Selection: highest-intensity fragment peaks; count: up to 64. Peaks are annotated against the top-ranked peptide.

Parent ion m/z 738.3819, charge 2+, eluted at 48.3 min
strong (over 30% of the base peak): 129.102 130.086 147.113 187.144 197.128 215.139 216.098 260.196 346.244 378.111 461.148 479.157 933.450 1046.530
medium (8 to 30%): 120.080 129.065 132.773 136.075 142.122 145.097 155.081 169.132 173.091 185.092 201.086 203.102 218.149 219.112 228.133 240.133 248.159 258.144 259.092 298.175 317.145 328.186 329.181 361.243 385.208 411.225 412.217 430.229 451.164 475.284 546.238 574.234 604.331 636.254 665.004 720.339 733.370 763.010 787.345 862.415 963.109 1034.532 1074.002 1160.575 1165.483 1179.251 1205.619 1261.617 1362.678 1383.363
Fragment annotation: 147.11 y1; 218.15 y2; 346.24 y3; 475.28 y4; 604.33 y5; 733.37 y6; 862.42 y7; 933.45 y8; 1046.53 y9; 1160.58 y10; 1261.62 y11; 1362.68 y12; 215.14 b2; 430.23 b4; 129.10 y1-H2O; 130.09 y1-NH3; 197.13 b2-H2O; 298.18 b3-H2O; 412.22 b4-H2O; 187.14 a2; 317.15 TTN internal; 329.18 TNL internal
Proposed peptide: LTTNLAEEEEKAK
Probability: 0.99
Modified residues: none; Mass error: -1.5 ppm; Explained intensity: 45%; Bond coverage: 12 of 12; Taxon: Homo sapiens; Neutral mass: 1474.749 Da; Order not fixed by the main ion series: none

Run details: Sample from Homo sapiens. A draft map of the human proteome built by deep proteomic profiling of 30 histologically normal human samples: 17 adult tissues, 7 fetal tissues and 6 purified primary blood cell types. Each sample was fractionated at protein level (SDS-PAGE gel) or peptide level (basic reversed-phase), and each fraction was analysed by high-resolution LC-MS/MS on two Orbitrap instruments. Conditions of this sample: clinical group: histologically normal; time: adult; material: rectum; extract: basic reversed-phase peptide fractionation; method: basic reversed-phase fractionation, LTQ Orbitrap Elite; fraction: 24. Fragmented by HCD.